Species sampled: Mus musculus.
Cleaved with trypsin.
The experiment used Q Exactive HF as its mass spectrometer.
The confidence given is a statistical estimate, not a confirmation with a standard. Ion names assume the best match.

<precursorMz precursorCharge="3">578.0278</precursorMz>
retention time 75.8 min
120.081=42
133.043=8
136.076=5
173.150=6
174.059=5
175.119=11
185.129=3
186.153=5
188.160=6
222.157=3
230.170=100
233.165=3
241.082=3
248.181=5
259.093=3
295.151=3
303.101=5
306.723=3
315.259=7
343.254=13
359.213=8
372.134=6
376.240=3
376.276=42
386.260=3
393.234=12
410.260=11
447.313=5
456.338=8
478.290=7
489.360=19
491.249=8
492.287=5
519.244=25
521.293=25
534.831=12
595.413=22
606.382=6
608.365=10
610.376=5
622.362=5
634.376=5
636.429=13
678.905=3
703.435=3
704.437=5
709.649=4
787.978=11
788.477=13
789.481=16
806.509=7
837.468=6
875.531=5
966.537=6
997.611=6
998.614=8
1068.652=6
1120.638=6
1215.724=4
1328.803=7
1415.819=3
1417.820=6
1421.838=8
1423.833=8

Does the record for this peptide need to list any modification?
Yes, this peptide has a TMT 6/10/11-plex tag on the N-terminus, carbamidomethylation on C7 and a TMT 6/10/11-plex tag on K11.

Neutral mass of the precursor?
Computed: 1731.062 Da. Method: (m/z − 1.00728) × 3.

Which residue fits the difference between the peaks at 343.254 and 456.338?
The spacing comes out at 113.084. That corresponds to leucine or isoleucine (L/I), residue mass 113.084.

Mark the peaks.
{"120.081": "imm(F)", "133.043": "imm(C(cam))", "230.170": "cleaved tag", "306.723": "b3++", "315.259": "a1+", "343.254": "b1+", "372.134": "PGGC[Carbamidomethyl] internal", "376.276": "y1+", "456.338": "b2+", "489.360": "y2+", "492.287": "b7++", "595.413": "b3-NH3+", "622.362": "b9++", "636.429": "y3+", "678.905": "b10++", "806.509": "b6-NH3+", "966.537": "b7-NH3+", "1120.638": "y8+"}

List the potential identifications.
1. [TMT6plex]-ILRPGGC[Carbamidomethyl]LFLK[TMT6plex] (firm, 99%)

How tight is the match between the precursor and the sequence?
Calculated m/z: 578.0284; error: -1.1 ppm.

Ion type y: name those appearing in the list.
y1, y2, y3 and y8.